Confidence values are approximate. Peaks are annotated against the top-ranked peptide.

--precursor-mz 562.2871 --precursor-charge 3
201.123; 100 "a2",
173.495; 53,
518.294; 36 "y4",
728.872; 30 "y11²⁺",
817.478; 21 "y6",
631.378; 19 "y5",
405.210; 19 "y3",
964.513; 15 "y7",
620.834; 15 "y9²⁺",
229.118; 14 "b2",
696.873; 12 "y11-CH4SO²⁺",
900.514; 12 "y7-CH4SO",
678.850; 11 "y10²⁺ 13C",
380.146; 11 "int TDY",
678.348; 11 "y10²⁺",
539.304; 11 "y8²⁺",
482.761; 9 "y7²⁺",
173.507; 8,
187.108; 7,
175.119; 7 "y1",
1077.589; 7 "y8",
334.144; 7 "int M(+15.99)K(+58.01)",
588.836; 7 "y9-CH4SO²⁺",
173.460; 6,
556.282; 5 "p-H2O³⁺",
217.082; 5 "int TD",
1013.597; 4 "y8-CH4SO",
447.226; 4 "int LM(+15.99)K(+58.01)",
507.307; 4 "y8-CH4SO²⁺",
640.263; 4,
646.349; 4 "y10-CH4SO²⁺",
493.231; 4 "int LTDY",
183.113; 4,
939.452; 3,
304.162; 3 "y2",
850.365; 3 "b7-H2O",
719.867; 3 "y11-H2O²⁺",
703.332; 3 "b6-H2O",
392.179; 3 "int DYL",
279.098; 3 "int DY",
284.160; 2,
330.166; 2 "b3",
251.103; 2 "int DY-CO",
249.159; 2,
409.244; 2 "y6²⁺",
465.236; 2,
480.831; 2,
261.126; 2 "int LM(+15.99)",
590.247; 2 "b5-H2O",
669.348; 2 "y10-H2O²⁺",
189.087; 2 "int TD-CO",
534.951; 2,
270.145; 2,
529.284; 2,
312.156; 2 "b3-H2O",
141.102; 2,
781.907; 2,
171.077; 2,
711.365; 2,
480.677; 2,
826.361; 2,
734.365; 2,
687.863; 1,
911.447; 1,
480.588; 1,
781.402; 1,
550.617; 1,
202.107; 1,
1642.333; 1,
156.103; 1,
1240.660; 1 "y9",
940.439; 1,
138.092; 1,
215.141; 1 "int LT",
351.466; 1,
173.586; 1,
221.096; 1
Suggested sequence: DLTDYLM(+15.99)K(+58.01)ILTER
ID confidence: more likely than not
Neutral mass: 1683.839 Da

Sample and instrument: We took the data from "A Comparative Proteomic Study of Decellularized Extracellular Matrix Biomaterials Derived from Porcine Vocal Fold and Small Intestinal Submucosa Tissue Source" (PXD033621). Organism(s): Sus scrofa. Conditions of this sample: material: vocal fold; treatment: native (not decellularized). Protease for the digest: trypsin. For these measurements the instrument was Orbitrap Fusion.